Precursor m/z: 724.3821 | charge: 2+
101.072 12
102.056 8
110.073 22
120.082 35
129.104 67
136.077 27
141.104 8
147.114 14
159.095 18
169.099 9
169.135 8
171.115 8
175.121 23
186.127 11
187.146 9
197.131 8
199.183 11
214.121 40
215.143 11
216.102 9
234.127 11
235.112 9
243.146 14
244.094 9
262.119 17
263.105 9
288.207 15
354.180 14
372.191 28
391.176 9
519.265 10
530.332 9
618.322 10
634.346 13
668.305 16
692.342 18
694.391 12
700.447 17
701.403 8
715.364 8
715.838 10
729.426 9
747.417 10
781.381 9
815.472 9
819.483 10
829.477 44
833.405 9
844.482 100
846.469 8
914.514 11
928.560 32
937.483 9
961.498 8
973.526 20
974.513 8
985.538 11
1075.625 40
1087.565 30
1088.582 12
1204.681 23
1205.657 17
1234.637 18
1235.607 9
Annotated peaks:
ion	m/z
y1 +R	175.121
y5	634.346
y6 +L	747.417
y7 +P	844.482
y8 +E	973.526
y9 +N	1087.565
y10 +F	1234.637
b2 +VN	214.121
a2	186.127
prec-H2O++	715.364
imm Q	101.072
imm E	102.056
imm F	120.082
Best match: VNFNEPLSMLQR
Estimated confidence: firm, 99%
Other contenders: none in contention
Modified residues: none; Theoretical neutral mass: 1446.7289 Da; Explained intensity: 30%; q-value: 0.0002; Measured neutral mass: 1446.750 Da; Specificity: one end was not made by the enzyme; Stretches of unproven order: V1-N2, S8-Q11

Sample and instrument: organism=Homo sapiens. The sample: strain: HK-2; material: cells. Protein digestion was performed with trypsin. Setup: Q Exactive, HCD.